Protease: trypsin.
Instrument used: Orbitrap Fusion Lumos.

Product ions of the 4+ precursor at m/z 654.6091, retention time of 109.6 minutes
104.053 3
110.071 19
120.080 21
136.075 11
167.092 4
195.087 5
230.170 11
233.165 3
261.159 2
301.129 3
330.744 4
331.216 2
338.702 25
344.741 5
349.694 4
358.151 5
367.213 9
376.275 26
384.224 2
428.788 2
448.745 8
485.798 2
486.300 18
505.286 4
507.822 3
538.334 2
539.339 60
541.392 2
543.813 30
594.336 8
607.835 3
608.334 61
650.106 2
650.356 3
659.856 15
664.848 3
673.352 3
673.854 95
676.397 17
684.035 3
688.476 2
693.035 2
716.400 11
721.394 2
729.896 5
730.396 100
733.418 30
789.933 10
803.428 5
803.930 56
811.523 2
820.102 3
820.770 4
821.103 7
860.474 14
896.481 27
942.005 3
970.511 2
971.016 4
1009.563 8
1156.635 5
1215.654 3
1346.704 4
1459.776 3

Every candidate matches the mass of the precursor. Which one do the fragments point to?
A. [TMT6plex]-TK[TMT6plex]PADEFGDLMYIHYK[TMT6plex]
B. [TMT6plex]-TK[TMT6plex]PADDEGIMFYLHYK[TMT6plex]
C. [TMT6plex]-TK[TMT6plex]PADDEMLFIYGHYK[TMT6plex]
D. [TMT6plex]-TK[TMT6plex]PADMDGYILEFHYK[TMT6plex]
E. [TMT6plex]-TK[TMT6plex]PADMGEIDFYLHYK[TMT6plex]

The answer is C.

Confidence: very high, 99%
Peak assignments: 104.053 is immonium M, 110.071 is immonium H, 120.080 is immonium F, 136.075 is immonium Y, 167.092 is int. GH-CO, 195.087 is int. GH, 230.170 is whole tag, 233.165 is int. LF-CO, 261.159 is int. LF, 301.129 is int. HY, 331.216 is b1, 338.702 is y3 2+, 344.741 is b2 2+, 358.151 is int. YGH, 367.213 is y4 2+, 376.275 is y1, 428.788 is b4 2+, 448.745 is y5 2+, 486.300 is b5 2+, 505.286 is y6 2+, 539.339 is y2, 543.813 is b6 2+, 608.334 is b7 2+, 650.106 is p-H2O 4+, 650.356 is p-NH3 4+, 664.848 is b8-H2O 2+, 673.854 is b8 2+, 676.397 is y3, 688.476 is b2, 693.035 is b14 3+, 721.394 is b9-H2O 2+, 730.396 is b9 2+, 733.418 is y4, 803.930 is b10 2+, 860.474 is b11 2+, 896.481 is y5, 942.005 is b12 2+, 970.511 is b13 2+, 971.016 is b13 2+ 13C, 1009.563 is y6, 1156.635 is y7, 1215.654 is b7, 1346.704 is b8, 1459.776 is b9